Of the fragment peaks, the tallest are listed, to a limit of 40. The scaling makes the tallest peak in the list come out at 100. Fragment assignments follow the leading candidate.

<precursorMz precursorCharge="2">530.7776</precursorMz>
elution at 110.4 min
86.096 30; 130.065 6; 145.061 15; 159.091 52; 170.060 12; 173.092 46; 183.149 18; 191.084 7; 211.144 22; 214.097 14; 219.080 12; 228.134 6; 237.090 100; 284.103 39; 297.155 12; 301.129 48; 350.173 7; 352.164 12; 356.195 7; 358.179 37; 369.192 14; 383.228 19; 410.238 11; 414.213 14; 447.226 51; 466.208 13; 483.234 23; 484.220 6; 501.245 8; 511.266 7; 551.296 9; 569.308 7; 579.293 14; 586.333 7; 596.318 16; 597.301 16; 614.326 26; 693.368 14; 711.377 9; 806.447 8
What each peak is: {"237.090": "y2", "350.173": "y3", "447.226": "y4", "301.129": "b2", "414.213": "b3", "501.245": "b4", "614.326": "b5", "711.377": "b6", "173.092": "y2-CH4SO", "219.080": "y2-H2O", "383.228": "y4-CH4SO", "284.103": "b2-NH3", "483.234": "b4-H2O", "484.220": "b4-NH3", "596.318": "b5-H2O", "597.301": "b5-NH3", "693.368": "b6-H2O", "806.447": "b7-H2O", "586.333": "a5", "183.149": "int. LP-CO", "211.144": "int. LP", "228.134": "int. NL", "358.179": "int. PIM[Oxidation]", "86.096": "L/I immonium", "159.091": "W immonium"}
Plausible peptides:
1) WNLSLPIM[Oxidation]A 0.99
Mods: oxidation on M8
Molecular formula: C49H77N11O13S
Calculated monoisotopic mass: 1059.5423 Da
Error: -1.6 ppm
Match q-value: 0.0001
Termini: one end was not made by the enzyme
Order taken from the database: W1-N2, M8-A9

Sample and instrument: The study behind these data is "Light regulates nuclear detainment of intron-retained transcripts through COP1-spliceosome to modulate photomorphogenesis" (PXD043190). The sample material stems from Arabidopsis thaliana. Experimental condition: genotype: DCS3 overexpression (HA tag); treatment: immunoprecipitation bait DCS3 (HA tag). Proteolytic enzyme: trypsin. The mass spectrometer used was Orbitrap Fusion, with HCD as the fragmentation method.